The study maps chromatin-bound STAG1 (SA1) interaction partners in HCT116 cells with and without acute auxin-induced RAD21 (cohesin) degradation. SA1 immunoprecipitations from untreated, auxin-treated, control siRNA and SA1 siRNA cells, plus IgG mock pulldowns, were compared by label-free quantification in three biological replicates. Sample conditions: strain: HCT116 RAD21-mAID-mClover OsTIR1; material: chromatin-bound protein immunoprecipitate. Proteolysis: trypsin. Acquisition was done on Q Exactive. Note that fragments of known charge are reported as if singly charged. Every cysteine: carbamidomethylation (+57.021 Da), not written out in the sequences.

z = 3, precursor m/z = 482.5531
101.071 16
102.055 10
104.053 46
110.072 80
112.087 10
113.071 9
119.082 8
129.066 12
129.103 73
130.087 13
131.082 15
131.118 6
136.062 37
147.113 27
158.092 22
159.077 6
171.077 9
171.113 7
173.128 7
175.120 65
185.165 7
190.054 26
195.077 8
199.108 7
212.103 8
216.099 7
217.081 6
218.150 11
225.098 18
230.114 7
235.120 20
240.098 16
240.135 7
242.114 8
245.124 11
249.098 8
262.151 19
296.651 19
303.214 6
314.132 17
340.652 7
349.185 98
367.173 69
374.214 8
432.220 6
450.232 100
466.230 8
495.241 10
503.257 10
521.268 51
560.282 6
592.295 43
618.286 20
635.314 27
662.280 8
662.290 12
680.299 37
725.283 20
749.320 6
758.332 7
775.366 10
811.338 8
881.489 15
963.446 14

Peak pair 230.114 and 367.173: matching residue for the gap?
Delta = 137.059; match: histidine (H) (residue mass 137.059).

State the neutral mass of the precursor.
Result 1444.637 Da; calc: (m/z − 1.00728) × 3.

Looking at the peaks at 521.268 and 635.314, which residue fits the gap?
The match is asparagine (N): gap 114.046, residue mass 114.043.

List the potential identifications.
* TQHPTDMNATSSR	0.99

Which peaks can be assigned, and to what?
mz,ion
175.120,y1
262.151,y2
349.185,y3
450.232,y4
521.268,y5
635.314,y6
230.114,b2
367.173,b3
680.299,b6
340.652,b6^2+
811.338,b7
158.092,y1-NH3
245.124,y2-NH3
432.220,y4-H2O
503.257,y5-H2O
618.286,y6-NH3
749.320,y7-NH3
212.103,b2-H2O
662.290,b6-H2O
171.113,int. PT-CO
199.108,int. PT
217.081,int. TD
235.120,int. HP
314.132,int. PTD
101.071,imm. Q
104.053,imm. M
110.072,imm. H
112.087,imm. R-NH3